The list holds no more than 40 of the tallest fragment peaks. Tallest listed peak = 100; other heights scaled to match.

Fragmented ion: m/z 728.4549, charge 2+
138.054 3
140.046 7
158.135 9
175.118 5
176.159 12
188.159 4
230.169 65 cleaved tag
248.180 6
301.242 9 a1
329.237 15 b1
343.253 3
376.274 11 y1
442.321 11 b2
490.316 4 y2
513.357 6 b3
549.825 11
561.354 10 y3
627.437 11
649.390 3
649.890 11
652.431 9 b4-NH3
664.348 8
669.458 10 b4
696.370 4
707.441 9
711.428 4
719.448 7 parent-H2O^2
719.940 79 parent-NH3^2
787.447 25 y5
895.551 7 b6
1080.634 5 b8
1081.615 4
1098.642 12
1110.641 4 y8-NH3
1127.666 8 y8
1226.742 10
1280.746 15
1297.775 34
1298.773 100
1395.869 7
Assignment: (tmt)-VLARPEANK(tmt)
Confidence: confident
Elemental formula: C59[13C]8H116N16[15N]2O17
Calculated mass: 1454.8975 Da
Share of listed intensity explained: 49%
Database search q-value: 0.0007
Species: Nematostella vectensis
Precursor neutral mass: 1454.895 Da
Order taken from the database: P5-E6

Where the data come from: The specimen is from Nematostella vectensis. Sample details: material: decellularized mesoglea (extracellular matrix). The peptides come from proteins digested with trypsin. Measured on Q Exactive.